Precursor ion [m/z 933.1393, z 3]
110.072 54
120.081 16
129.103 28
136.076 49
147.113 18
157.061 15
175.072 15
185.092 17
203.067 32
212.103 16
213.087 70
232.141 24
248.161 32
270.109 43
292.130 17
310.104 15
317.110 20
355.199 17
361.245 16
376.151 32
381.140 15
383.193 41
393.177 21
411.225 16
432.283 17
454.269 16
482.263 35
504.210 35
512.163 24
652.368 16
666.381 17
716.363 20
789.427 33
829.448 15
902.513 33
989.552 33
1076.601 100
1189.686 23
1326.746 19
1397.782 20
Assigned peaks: 147.113: y(1) +K | 248.161: y(2) +T | 361.245: y(3) +L | 432.283: y(4) +A | 666.381: y(6) +YA | 1076.601: y(10) | 1189.686: y(11) +L | 1326.746: y(12) +H | 1397.782: y(13) +A | 989.552: y(19) 2+ | 203.067: b(2) +SD | 317.110: b(3) +N | 129.103: y(1)-H2O | 512.163: b(5)-NH3 | 175.072: a(2) | 185.092: internal-PD-CO | 212.103: internal-NP | 213.087: internal-PD | 270.109: internal-PGD | 292.130: internal-YQ | 376.151: internal-PDY | 383.193: internal-PGDL | 411.225: internal-PIAE | 482.263: internal-PGDLV | 504.210: internal-PDYQ | 110.072: imm(H) | 136.076: imm(Y)
Rank 1: SDNPDYQPGDLVVAHLPIAEYAALTK - highly likely
Mods: none
Theoretical neutral mass: 2796.3970 Da
Precursor mass error: -0.3 ppm
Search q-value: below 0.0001
Source protein: Dehydrogenase FUB6 (mig-4, Q7S2T5)
Protein's organism: Neurospora crassa
Measured neutral mass: 2796.396 Da

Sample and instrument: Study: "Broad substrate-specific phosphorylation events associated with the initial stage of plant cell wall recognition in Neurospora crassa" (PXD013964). Origin (species): Neurospora crassa. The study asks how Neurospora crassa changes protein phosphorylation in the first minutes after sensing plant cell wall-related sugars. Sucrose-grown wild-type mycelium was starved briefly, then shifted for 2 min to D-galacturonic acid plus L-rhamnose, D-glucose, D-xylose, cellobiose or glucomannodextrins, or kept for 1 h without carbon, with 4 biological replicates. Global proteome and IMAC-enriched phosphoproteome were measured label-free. Recorded for this sample: strain: FGSC 2489; genotype: wild type; medium: Vogel's salts, pre-grown on 2% sucrose; treatment: D-galacturonic acid + L-rhamnose; dose: 1 mM each; time: 2 minute. Peptides were produced with trypsin as the protease. MS instrument: Q Exactive.